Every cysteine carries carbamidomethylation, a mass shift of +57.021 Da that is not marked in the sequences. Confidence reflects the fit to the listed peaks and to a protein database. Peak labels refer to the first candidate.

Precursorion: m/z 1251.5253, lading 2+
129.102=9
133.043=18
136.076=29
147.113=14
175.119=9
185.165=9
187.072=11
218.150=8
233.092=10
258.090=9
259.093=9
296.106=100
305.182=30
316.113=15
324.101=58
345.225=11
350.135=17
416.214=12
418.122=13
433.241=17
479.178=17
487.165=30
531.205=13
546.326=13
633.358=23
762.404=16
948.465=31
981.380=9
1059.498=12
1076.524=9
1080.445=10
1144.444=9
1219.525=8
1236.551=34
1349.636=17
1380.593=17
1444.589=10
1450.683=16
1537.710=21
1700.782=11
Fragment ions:
147.113  y1 +K
218.150  y2 +A
305.182  y3 +S
433.241  y4 +Q
546.326  y5 +L
633.358  y6 +S
762.404  y7 +E
948.465  y9 +GE
1076.524  y10 +Q
1236.551  y11 +C
1349.636  y12 +L
1450.683  y13 +T
1537.710  y14 +S
1700.782  y15 +Y
324.101  b2 +CY
487.165  b3 +Y
129.102  y1-H2O
416.214  y4-NH3
1059.498  y10-NH3
1219.525  y11-NH3
133.043  a1
296.106  a2
187.072  int. GE
259.093  int. EE
316.113  int. GEE
350.135  int. YGE
479.178  int. YGEE
136.076  immonium Y
Candidate: CYYGEEYSTLCQGEESLQSAK (confidence 99%)
PTMs: only the fixed ones | Chemical formula: C105H156N26O41S2 | Calculated monoisotopic mass: 2501.0363 Da | Precursor error: -0.1 ppm | Explained intensity: 83% | Backbone bonds with an ion: 16 of 20 | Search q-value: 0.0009 | Precursor neutral mass: 2501.036 Da

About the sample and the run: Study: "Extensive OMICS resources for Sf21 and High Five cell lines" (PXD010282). Species in the dataset: Spodoptera frugiperda and Trichoplusia ni. Experimental condition: strain: Sf21; material: cells; extract: tryptic peptides, high pH reversed-phase prefractionated; method: MaxQuant Andromeda peak list, HCD FTMS. Protease: trypsin. Fragment peaks have been charge-reduced to 1+ wherever their charge could be determined.